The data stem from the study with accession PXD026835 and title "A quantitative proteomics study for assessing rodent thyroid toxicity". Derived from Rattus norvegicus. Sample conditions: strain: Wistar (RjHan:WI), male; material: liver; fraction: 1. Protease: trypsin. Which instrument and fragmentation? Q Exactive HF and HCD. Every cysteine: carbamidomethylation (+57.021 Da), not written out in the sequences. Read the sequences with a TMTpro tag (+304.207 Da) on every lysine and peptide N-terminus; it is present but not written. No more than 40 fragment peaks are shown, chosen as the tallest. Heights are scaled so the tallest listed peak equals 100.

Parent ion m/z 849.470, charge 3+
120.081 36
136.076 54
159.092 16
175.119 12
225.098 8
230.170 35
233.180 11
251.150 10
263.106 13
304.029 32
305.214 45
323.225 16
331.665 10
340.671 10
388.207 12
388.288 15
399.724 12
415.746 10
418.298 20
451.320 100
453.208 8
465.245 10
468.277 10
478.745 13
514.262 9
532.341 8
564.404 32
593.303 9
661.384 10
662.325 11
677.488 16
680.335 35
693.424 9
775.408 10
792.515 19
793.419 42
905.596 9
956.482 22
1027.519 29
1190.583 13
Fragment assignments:
ion	m/z
immonium Y	136.076
internal-SH	225.098
internal-HL	251.150
whole tag	305.214
y(1)	451.320
internal-SHLD	453.208
b(1)	465.245
y(2)	564.404
b(2)	593.303
b(3)-H2O	662.325
y(3)	677.488
b(3)	680.335
b(4)-H2O	775.408
y(4)	792.515
b(4)	793.419
y(5)	905.596
b(5)	956.482
b(6)	1027.519
b(7)	1190.583
What it could be: {"CQSIYAYLNSHLDLIK": "99%"}
Mods: only the fixed ones
Monoisotopic mass: 2545.3860 Da
Backbone bonds with an ion: 12 of 15
Precursor neutral mass: 2545.388 Da
Order not shown by the fragments: L8-H11